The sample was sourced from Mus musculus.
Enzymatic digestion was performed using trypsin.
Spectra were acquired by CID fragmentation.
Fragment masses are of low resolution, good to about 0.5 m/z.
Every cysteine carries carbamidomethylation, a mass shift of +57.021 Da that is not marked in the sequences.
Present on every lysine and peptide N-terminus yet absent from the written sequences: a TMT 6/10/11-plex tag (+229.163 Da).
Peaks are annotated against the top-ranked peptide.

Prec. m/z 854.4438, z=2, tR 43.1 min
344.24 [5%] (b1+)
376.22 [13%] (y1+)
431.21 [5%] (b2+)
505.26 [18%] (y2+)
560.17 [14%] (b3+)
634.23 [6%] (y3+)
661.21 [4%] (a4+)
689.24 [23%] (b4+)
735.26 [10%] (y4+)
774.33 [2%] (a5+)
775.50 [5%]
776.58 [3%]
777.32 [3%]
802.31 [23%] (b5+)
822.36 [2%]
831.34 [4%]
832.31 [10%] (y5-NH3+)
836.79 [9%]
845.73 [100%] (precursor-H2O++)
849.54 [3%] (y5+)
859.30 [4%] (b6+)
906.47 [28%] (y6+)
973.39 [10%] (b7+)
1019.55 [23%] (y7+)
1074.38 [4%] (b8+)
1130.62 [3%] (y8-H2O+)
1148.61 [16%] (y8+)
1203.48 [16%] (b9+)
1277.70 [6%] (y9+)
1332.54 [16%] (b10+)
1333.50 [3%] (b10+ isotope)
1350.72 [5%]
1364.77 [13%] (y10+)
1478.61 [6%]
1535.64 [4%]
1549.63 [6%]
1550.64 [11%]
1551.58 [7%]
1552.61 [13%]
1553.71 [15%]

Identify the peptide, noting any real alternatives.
{"NSEELGNTEEK": "almost certain"}

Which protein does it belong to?
Dual specificity calcium/calmodulin-dependent 3',5'-cyclic nucleotide phosphodiesterase 1A (Pde1a, Q61481), residues 529 to 539.